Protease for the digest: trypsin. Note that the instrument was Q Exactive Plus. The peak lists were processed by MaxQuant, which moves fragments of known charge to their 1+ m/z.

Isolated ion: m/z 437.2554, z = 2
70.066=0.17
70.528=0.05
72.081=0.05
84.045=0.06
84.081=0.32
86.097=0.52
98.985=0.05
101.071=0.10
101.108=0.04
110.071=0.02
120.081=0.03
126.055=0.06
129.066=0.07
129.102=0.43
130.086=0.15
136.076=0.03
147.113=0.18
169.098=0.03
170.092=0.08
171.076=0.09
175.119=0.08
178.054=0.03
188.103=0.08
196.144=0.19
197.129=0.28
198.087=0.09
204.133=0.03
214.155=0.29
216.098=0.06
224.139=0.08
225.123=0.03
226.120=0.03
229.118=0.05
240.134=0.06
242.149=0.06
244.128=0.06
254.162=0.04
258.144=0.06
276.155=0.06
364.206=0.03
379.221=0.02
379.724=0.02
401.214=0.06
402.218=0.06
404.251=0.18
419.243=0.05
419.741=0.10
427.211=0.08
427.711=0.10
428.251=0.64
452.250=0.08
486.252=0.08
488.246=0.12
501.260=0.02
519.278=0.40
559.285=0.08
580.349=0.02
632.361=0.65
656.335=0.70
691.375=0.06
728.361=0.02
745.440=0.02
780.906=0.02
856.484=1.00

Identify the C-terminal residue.
Lysine [K].

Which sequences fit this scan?
QIIDKEK (confidence 99%)

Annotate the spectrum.
84.045	immonium E-H2O
84.081	immonium K-NH3
86.097	immonium L/I
101.071	a1
101.108	immonium K
129.102	y1-H2O
130.086	y1-NH3
147.113	y1
214.155	a2
224.139	b2-H2O
225.123	b2-NH3
229.118	internal ID
242.149	b2
244.128	internal DK
258.144	y2-H2O
276.155	y2
364.206	b6²⁺
404.251	y3
428.251	p-H2O²⁺
452.250	b4-H2O
486.252	internal IDKE
519.278	y4
580.349	b5-H2O
632.361	y5
745.440	y6

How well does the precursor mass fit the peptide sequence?
m/z calculated: 437.2556. Resulting error: -0.6 ppm.

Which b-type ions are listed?
b2 and b6.

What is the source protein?
Uncharacterized protein (SAMN05444388_104378, A0A1M5N236), residues 122 to 128.

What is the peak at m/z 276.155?
Peak at m/z 276.155, assigned y2: the last 2 residues (EK), charge 1+.